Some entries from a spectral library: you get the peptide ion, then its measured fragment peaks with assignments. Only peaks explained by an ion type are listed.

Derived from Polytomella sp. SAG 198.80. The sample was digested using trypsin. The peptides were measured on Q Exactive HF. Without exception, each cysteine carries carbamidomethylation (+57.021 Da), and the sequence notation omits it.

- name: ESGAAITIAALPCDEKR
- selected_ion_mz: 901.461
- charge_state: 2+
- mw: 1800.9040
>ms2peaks
x=175.119 y=13 "y1",
x=287.134 y=13 "int(SGAA)",
x=303.215 y=13 "y2",
x=327.130 y=41 "b4-H2O",
x=345.139 y=15 "b4",
x=398.168 y=42 "b5-H2O",
x=416.177 y=36 "b5",
x=432.257 y=32 "y3",
x=501.269 y=16 "a6",
x=529.265 y=23 "b6",
x=612.299 y=73 "b7-H2O",
x=743.390 y=13 "b8",
x=796.422 y=18 "b9-H2O",
x=804.368 y=397 "y6",
x=917.453 y=192 "y7",
x=988.489 y=370 "y8",
x=1059.525 y=670 "y9",
x=1172.609 y=309 "y10",
x=1273.660 y=999 "y11",
x=1386.741 y=349 "y12",
x=1457.787 y=105 "y13"
Probability correct: 0.99

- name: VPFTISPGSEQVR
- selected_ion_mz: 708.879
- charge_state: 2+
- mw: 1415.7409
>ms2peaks
x=169.134 y=19 "a2",
x=197.128 y=25 "b2",
x=217.134 y=30 "int(PF-CO)",
x=245.128 y=35 "int(PF)",
x=328.165 y=55 "int(PFT-H2O)",
x=344.198 y=24 "b3",
x=346.176 y=73 "int(PFT)",
x=386.699 y=17 "y7 2+",
x=402.247 y=15 "y3",
x=417.247 y=11 "a4",
x=427.233 y=39 "b4-H2O",
x=445.245 y=36 "b4",
x=459.259 y=18 "int(PFTI)",
x=528.280 y=36 "y10-H2O 2+",
x=546.288 y=15 "int(PFTIS)",
x=618.315 y=12 "y5",
x=627.344 y=13 "b6-H2O",
x=650.338 y=34 "y12-H2O 2+",
x=675.342 y=56 "y6",
x=772.394 y=739 "y7",
x=841.408 y=76 "y8-H2O",
x=859.426 y=999 "y8",
x=972.510 y=537 "y9",
x=1073.558 y=806 "y10",
x=1220.624 y=723 "y11"
Probability correct: 0.99

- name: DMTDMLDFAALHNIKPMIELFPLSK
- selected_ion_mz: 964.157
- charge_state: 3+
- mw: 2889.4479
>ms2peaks
x=120.081 y=20 "immonium F",
x=219.080 y=155 "a2",
x=234.144 y=62 "y2",
x=247.075 y=115 "b2",
x=298.175 y=28 "int(PLS)",
x=330.111 y=33 "b3-H2O",
x=334.139 y=21 "int(DFA)",
x=348.122 y=89 "b3",
x=360.157 y=28 "int(DML)",
x=365.190 y=34 "int(LHN)",
x=405.177 y=27 "int(DFAA)",
x=426.269 y=32 "y4-H2O",
x=436.230 y=19 "int(ALHN)",
x=444.282 y=498 "y4",
x=445.136 y=49 "b4-H2O",
x=463.147 y=173 "b4",
x=471.228 y=92 "int(PMIE)",
x=493.287 y=33 "int(HNIK)",
x=573.339 y=26 "y5-H2O",
x=584.309 y=45 "int(PMIEL)",
x=591.351 y=153 "y5",
x=594.186 y=29 "b5",
x=731.375 y=99 "int(PMIELF)",
x=822.297 y=38 "b7",
x=833.968 y=279 "y14 2+",
x=946.556 y=88 "y8",
x=961.536 y=148 "y17 2+",
x=1035.073 y=187 "y18 2+",
x=1092.584 y=276 "y19 2+",
x=1149.131 y=177 "y20 2+",
x=1174.653 y=999 "y10",
x=1302.747 y=434 "y11",
x=1415.827 y=223 "y12",
x=1529.853 y=427 "y13",
x=1666.916 y=316 "y14"
Probability correct: 0.99

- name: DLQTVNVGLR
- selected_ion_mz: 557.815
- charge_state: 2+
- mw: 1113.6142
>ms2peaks
x=129.103 y=28 "int(VG-CO)",
x=157.097 y=12 "int(VG)",
x=175.119 y=47 "y1",
x=201.123 y=143 "a2",
x=229.118 y=36 "b2",
x=288.203 y=22 "y2",
x=328.197 y=14 "y3-NH3",
x=345.224 y=50 "y3",
x=357.175 y=12 "b3",
x=434.753 y=104 "y8-H2O 2+",
x=440.212 y=26 "b4-H2O",
x=444.296 y=31 "y4",
x=541.306 y=47 "y5-NH3",
x=657.406 y=345 "y6",
x=758.455 y=999 "y7",
x=869.491 y=316 "y8-NH3",
x=886.512 y=445 "y8"
Probability correct: 0.99

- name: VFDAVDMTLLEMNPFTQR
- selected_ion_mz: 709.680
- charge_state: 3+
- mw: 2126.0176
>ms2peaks
x=104.053 y=11 "immonium M",
x=120.081 y=57 "immonium F",
x=175.119 y=29 "y1",
x=212.103 y=10 "int(NP)",
x=215.139 y=19 "int(TL)",
x=219.149 y=82 "a2",
x=227.176 y=15 "int(LL)",
x=230.114 y=13 "int(TQ)",
x=233.095 y=13 "int(MT)",
x=263.103 y=15 "int(FD)",
x=286.141 y=40 "int(DAV)",
x=303.178 y=14 "y2",
x=315.673 y=11 "y5-H2O 2+",
x=324.677 y=58 "y5 2+",
x=330.110 y=36 "int(DMT-H2O)",
x=334.139 y=47 "int(FDA)",
x=348.122 y=16 "int(DMT)",
x=362.170 y=85 "b3",
x=387.199 y=26 "y3-NH3",
x=401.166 y=29 "int(DAVD)",
x=404.224 y=88 "y3",
x=433.205 y=100 "b4",
x=504.282 y=32 "a5",
x=532.276 y=36 "b5",
x=551.289 y=94 "y4",
x=631.317 y=118 "y5-NH3",
x=648.346 y=999 "y5",
x=745.356 y=93 "y6-NH3",
x=762.389 y=599 "y6",
x=861.380 y=126 "b8-H2O",
x=876.400 y=72 "y7-NH3",
x=893.428 y=714 "y7",
x=974.462 y=72 "b9-H2O",
x=1004.457 y=163 "y8-H2O",
x=1022.471 y=857 "y8",
x=1135.545 y=725 "y9"
Probability correct: 0.99

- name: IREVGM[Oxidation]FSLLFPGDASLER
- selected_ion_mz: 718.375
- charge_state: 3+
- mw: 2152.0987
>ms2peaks
x=120.081 y=74 "immonium F",
x=175.119 y=47 "y1",
x=422.709 y=45 "y8 2+",
x=575.315 y=176 "y5",
x=702.355 y=88 "b6",
x=747.353 y=184 "y7",
x=844.412 y=999 "y8",
x=918.442 y=125 "b8-H2O",
x=936.463 y=80 "b8",
x=991.481 y=374 "y9",
x=1020.521 y=177 "y18 2+",
x=1049.538 y=289 "b9",
x=1104.566 y=111 "y10",
x=1162.620 y=215 "b10"
Probability correct: 0.99